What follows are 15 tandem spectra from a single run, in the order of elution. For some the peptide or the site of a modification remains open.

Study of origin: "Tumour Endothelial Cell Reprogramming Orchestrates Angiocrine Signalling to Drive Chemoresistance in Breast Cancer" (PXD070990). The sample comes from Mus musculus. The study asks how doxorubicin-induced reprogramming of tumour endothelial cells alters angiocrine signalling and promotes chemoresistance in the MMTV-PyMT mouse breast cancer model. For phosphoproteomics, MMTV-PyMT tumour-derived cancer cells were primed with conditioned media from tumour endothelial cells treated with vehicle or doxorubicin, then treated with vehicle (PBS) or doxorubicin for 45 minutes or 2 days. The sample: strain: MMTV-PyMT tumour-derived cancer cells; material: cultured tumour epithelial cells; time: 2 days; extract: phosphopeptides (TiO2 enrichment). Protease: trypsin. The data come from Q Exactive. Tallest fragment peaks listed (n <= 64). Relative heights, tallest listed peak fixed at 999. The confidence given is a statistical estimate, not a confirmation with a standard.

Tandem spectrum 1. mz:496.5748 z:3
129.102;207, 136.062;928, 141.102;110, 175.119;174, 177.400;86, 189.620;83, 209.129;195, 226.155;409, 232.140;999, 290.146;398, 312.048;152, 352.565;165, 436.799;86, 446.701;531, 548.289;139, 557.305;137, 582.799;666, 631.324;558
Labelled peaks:
  175.119 y1
  209.129 b2-NH3
  226.155 b2
  232.140 y2
  548.289 y11++
  557.305 y5
  582.799 y12-H3PO4++
  631.324 y13-H3PO4++
Proposed peptide: KPS(ph)GGPGNRPLDGR (prob. 90%)
Elemental formula: C58H99N22O22P; Cleavages seen: 5 of 13; Protein's organism: Mus musculus

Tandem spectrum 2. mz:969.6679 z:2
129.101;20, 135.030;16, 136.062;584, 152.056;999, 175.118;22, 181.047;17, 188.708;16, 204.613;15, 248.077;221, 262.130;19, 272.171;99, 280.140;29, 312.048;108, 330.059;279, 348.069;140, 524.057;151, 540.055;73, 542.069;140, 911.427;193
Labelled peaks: nothing assigned
Proposed peptide: unidentified

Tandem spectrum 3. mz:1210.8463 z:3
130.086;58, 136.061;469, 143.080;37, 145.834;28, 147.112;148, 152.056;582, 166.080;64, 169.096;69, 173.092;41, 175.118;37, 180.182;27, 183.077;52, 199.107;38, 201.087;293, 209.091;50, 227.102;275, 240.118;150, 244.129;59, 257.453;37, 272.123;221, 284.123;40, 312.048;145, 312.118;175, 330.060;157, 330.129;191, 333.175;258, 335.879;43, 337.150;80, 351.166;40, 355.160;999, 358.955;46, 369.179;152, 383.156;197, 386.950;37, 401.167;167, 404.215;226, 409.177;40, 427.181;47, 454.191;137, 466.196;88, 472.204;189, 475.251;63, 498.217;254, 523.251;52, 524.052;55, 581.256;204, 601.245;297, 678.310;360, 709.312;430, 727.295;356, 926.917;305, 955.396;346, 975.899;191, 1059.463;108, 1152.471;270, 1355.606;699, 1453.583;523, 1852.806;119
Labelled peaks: nothing assigned
Proposed peptide: no confident match

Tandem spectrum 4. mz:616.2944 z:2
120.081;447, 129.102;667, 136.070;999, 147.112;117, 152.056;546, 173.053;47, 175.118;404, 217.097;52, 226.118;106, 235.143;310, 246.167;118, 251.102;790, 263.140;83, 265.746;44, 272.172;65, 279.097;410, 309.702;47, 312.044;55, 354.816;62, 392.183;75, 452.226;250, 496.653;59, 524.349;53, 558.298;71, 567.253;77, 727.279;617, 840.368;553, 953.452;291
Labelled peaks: nothing assigned
Proposed peptide: unassigned

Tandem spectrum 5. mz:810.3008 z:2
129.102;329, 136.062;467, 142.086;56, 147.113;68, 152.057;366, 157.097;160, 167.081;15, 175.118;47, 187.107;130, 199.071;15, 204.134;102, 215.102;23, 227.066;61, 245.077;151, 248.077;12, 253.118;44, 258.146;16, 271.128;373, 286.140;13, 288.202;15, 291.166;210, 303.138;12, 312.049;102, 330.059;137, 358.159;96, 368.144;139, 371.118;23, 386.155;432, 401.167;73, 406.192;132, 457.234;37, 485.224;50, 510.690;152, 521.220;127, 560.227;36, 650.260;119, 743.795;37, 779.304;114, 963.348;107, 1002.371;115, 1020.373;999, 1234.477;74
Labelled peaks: nothing assigned
Proposed peptide: no peptide assigned

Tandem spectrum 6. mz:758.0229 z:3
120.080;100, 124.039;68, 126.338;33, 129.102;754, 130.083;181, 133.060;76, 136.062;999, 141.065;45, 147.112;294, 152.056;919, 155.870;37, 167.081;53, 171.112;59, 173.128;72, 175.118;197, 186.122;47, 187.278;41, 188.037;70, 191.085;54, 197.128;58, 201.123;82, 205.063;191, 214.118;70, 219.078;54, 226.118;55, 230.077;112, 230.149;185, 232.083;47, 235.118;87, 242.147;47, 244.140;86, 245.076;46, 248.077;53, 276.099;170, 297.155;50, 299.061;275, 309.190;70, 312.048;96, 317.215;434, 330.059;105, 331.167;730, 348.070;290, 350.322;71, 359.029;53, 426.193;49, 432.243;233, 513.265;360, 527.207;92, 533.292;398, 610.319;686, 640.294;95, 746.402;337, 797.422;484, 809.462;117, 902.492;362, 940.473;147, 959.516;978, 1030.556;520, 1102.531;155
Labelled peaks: nothing assigned
Proposed peptide: no confident match

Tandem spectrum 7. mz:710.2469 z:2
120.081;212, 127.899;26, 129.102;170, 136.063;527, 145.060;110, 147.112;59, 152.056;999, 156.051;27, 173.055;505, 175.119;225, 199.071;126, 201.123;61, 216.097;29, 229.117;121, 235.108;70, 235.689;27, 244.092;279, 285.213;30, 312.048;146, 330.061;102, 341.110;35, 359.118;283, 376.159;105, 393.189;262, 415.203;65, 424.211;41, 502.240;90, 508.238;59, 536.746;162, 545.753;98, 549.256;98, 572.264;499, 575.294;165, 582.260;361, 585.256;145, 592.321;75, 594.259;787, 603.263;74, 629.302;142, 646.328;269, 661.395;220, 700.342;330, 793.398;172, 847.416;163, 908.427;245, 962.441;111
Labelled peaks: nothing assigned
Proposed peptide: no peptide assigned

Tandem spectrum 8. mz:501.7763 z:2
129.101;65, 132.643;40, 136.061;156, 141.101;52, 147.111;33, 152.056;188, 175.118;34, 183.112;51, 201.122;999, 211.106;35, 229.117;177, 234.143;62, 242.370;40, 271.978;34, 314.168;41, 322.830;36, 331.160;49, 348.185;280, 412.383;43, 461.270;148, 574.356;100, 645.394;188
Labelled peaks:
  129.101 y1-H2O
  147.111 y1
  201.122 a2
  211.106 b2-H2O
  229.117 b2
  234.143 y2
  314.168 int(LEA)
  331.160 y3-NH3
  348.185 y3
  461.270 y4
  574.356 y5
  645.394 y6
Proposed peptide: DLEALLNSK (prob. 99%)
Elemental formula: C43H75N11O16; Cleavages seen: 7 of 8; Protein's organism: Mus musculus

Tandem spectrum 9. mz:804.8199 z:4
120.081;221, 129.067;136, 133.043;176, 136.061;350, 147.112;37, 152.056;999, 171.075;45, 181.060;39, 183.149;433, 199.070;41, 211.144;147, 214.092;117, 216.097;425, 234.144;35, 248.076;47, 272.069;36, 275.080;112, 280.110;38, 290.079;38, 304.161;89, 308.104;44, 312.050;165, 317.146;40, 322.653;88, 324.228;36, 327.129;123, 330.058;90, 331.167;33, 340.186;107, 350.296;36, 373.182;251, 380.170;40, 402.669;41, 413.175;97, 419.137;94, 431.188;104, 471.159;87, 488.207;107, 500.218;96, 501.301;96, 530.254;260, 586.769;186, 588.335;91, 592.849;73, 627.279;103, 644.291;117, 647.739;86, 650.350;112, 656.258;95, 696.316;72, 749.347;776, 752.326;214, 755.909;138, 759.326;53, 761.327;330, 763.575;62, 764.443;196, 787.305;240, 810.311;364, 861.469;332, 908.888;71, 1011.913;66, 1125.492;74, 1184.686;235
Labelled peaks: nothing assigned
Proposed peptide: unidentified

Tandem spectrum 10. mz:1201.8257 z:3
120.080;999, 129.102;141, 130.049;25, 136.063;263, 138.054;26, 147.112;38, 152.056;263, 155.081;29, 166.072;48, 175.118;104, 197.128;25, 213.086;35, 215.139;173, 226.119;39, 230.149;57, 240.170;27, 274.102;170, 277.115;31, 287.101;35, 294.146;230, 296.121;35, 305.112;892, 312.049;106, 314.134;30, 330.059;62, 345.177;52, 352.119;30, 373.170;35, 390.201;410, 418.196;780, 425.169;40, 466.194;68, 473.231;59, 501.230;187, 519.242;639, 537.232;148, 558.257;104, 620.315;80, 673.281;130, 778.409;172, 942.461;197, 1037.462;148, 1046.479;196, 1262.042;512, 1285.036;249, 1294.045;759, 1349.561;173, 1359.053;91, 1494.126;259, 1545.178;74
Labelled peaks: nothing assigned
Proposed peptide: not identified

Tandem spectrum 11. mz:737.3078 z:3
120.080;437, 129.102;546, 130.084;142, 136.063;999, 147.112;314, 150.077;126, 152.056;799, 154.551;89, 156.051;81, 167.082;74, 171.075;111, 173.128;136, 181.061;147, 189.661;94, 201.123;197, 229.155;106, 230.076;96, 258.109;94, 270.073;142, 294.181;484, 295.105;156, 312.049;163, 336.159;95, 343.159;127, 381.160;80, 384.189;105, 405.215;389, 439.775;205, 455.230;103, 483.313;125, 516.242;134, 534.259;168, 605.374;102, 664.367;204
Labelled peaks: nothing assigned
Proposed peptide: not identified

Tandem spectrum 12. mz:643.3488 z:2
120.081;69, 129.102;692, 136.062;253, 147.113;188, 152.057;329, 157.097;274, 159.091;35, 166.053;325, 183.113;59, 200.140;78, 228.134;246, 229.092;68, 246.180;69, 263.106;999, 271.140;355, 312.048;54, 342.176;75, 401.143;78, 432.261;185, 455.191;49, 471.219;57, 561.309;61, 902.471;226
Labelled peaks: nothing assigned
Proposed peptide: no reliable match

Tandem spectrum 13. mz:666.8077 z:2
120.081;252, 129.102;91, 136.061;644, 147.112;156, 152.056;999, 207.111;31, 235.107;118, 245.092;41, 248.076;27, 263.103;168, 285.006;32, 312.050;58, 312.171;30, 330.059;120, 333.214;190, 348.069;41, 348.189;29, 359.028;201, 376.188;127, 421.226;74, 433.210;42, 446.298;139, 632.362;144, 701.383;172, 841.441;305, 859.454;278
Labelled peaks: nothing assigned
Proposed peptide: not identified

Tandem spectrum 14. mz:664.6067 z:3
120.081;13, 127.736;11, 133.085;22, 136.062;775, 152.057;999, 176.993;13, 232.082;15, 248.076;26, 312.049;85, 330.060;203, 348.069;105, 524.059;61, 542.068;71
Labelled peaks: nothing assigned
Proposed peptide: none found

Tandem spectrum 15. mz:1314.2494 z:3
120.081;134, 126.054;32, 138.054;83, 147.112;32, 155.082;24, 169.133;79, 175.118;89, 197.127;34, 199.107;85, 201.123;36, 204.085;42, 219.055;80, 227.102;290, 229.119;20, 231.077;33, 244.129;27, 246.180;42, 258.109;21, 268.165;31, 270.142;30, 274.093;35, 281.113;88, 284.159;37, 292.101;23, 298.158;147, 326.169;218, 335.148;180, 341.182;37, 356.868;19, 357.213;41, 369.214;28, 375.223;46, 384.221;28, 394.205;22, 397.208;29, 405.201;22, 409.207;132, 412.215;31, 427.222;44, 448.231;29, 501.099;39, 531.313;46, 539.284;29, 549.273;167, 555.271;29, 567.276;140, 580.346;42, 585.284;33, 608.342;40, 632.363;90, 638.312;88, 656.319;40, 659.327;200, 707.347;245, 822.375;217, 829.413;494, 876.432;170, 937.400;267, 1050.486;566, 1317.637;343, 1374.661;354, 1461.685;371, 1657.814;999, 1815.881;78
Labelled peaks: nothing assigned
Proposed peptide: no peptide assigned